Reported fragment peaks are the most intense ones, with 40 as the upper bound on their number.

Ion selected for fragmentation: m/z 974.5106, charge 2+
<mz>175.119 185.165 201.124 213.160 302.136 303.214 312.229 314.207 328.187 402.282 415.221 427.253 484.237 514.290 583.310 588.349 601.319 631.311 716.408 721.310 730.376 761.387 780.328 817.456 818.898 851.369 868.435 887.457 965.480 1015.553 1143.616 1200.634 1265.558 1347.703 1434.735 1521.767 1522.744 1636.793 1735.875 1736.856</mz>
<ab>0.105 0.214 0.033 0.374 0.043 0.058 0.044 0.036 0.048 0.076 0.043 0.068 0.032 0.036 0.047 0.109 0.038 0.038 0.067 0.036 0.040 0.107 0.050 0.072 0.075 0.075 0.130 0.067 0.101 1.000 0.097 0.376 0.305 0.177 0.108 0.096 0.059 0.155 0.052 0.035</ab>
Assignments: 185.165 is a2; 213.160 is b2; 302.136 is internal VDS; 303.214 is y2; 312.229 is b3; 328.187 is internal LVD; 402.282 is y3; 415.221 is internal LVDS; 427.253 is b4; 514.290 is b5; 583.310 is b6-H2O; 588.349 is y5; 601.319 is b6; 716.408 is y6; 730.376 is b7-H2O; 761.387 is y14^2; 817.456 is y7; 818.898 is y15^2; 868.435 is y16^2; 1015.553 is y9; 1143.616 is y10; 1200.634 is y11; 1347.703 is y12; 1434.735 is y13; 1521.767 is y14; 1636.793 is y15; 1735.875 is y16
Top hit: VLVDSSFGQPTTQGEVRK, secure
Chemical formula: C84H138N24O29; Theoretical neutral mass: 1947.0062 Da; Precursor mass error: +0.3 ppm; Share of listed intensity explained: 79%; Bond coverage: 13 of 17; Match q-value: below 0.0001; Species: Mus musculus; Measured neutral mass: 1947.007 Da; Stretches of unproven order: V1-L2, P10-T11, G14-E15, R17-K18

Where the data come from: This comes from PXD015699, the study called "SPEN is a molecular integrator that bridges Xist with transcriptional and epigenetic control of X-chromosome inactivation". The sample is from Mus musculus. Conditions of this sample: material: nuclear extract; extract: GFP-trap immunoprecipitate. Digestion: trypsin. Peptides were fragmented with HCD and the spectra were recorded on Q Exactive HF-X.